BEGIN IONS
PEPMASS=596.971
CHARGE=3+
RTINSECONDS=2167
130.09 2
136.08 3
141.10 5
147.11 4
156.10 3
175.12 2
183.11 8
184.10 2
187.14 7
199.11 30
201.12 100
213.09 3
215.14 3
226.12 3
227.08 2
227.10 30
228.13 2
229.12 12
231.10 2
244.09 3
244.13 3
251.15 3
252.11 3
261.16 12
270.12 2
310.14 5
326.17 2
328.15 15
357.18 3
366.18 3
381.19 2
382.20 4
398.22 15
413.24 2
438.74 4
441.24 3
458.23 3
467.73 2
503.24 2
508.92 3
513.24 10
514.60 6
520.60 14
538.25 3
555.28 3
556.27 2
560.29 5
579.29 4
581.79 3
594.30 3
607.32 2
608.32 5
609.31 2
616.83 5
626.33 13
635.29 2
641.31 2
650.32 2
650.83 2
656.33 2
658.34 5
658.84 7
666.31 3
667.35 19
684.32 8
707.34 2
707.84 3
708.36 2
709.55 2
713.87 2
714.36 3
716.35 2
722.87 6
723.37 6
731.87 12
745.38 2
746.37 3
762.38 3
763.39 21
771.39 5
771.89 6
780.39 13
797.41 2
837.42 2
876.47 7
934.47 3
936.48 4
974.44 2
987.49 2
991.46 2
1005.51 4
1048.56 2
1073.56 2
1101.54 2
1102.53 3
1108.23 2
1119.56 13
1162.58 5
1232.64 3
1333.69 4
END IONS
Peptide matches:
1. DLPETLNELHLDHNK selected as M+1: 0.90
Formula: C77H122N22O27
Intensity explained: 83%
Bonds covered: 13 of 14
Fragment annotation:
130.09: y1-NH3
147.11: y1
187.14: internal TL-CO
199.11: internal PE-CO
201.12: a2
213.09: internal ET-H2O
215.14: internal TL
227.10: internal PE
228.13: internal LN
229.12: b2
231.10: internal ET
244.09: internal NE
244.13: y2-NH3
251.15: internal LH
252.11: internal HN
261.16: y2
310.14: internal PET-H2O
326.17: b3
328.15: internal PET
357.18: internal LNE
366.18: internal HLD
381.19: y3-NH3
382.20: y6 2+
398.22: y3
438.74: y7 2+
441.24: internal LPET
458.23: internal ETLN
503.24: internal HLDH
513.24: y4
520.60: y13 3+
538.25: b5-H2O
555.28: internal PETLN
556.27: b5
560.29: y9 2+
581.79: b10 2+
608.32: y5-H2O
609.31: y5-NH3
616.83: y10 2+
626.33: y5
658.34: y11-H2O 2+
658.84: y11-NH3 2+
667.35: y11 2+
684.32: internal PETLNE
722.87: y12-H2O 2+
723.37: y12-H2O 2+ M+1
731.87: y12 2+
745.38: y6-H2O
746.37: y6-NH3
763.39: y6
771.39: y13-H2O 2+
771.89: y13-NH3 2+
780.39: y13 2+
876.47: y7
987.49: y8-H2O
1005.51: y8
1101.54: y9-H2O
1102.53: y9-NH3
1119.56: y9
1162.58: b10
1232.64: y10
1333.69: y11

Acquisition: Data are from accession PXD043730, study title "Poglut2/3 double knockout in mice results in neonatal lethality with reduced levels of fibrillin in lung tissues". The sample analysed here came from Mus musculus. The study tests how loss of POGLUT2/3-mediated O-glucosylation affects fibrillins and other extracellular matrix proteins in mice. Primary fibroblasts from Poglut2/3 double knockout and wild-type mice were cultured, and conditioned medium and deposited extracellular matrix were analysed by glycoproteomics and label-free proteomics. Protease for the digest: trypsin. Run on Q Exactive, fragmented with HCD.